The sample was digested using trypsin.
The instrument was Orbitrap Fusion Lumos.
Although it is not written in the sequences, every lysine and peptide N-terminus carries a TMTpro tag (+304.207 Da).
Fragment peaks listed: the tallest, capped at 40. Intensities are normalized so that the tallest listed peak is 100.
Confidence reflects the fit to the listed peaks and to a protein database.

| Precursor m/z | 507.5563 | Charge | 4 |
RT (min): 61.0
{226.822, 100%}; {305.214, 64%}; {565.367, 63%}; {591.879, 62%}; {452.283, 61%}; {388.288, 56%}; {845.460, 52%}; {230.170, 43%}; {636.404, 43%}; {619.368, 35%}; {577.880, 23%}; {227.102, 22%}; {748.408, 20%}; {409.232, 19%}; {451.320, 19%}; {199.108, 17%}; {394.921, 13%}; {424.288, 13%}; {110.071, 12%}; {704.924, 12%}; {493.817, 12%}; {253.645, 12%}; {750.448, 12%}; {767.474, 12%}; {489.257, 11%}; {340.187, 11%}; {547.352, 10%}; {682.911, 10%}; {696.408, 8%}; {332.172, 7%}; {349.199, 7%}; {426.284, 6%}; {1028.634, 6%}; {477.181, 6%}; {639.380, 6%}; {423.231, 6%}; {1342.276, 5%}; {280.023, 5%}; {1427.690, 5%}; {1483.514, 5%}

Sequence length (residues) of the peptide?
12 amino acid residues.

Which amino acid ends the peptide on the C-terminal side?
R (arginine).

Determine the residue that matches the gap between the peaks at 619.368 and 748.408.
The residue mass of glutamate (E) is 129.043, which matches the gap of 129.040.

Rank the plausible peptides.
{"FLANKPELPPHR": "secure, 99%"}

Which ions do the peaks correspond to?
409.23 [y3], 253.65 [y4++], 619.37 [y5], 748.41 [y6], 845.46 [y7], 423.23 [y7++], 639.38 [y8++], 696.41 [y9++], 452.28 [b1], 565.37 [b2], 636.40 [b3], 750.45 [b4], 591.88 [b5++], 704.92 [b7++], 489.26 [y4-NH3], 547.35 [b2-H2O], 424.29 [a1], 199.11 [internal PE-CO], 227.10 [internal PE], 332.17 [internal PPH], 340.19 [internal PEL], 110.07 [immonium H], 305.21 [whole tag]

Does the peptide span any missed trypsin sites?
None.

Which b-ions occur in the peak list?
b1, b2, b3, b4, b5 and b7.